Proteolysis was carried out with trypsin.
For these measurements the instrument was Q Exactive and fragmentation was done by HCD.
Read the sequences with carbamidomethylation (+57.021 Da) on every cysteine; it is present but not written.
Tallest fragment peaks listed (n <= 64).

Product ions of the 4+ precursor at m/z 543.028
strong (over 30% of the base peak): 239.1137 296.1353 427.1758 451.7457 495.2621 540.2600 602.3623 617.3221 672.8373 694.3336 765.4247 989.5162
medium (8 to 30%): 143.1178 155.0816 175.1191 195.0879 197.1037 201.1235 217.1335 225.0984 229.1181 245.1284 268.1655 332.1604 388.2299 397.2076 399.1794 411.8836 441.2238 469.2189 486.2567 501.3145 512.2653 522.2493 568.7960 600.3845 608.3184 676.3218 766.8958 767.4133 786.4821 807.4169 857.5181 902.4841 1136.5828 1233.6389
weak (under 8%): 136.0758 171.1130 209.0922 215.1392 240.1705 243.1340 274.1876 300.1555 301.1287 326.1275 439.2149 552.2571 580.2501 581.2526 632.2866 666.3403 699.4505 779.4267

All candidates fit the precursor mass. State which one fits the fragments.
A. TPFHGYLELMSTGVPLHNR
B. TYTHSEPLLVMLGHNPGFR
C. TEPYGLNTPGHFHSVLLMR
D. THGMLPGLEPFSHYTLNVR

D, sequence THGMLPGLEPFSHYTLNVR.

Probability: 0.99
Annotation:
ion	m/z
imm(Y)	136.08
int(GL-CO)	143.12
int(PG)	155.08
int(GL)	171.11
y1	175.12
int(HG)	195.09
int(SH-CO)	197.10
int(TL)	215.14
int(PF-CO)	217.13
int(SH)	225.10
b2	239.11
int(LE)	243.13
int(PF)	245.13
int(LPG)	268.17
y2	274.19
b3	296.14
int(GLE)	300.16
int(HY)	301.13
int(HGM)	326.13
int(PFS)	332.16
y3	388.23
int(PGLE)	397.21
a4	399.18
y10(3+)	411.88
b4	427.18
int(HGML)	439.21
y7(2+)	451.75
int(PFSH)	469.22
y8-H2O(2+)	486.26
y8(2+)	495.26
y4	501.31
a5	512.27
b5-H2O	522.25
b5	540.26
y9(2+)	568.80
y5	602.36
y10-H2O(2+)	608.32
y10(2+)	617.32
int(PFSHY)	632.29
a7	666.34
y11-H2O(2+)	672.84
b7-H2O	676.32
b7	694.33
y6	765.42
y13(2+)	766.90
a8	779.43
b8	807.42
y7	902.48
y8	989.52
y9	1136.58
y10	1233.64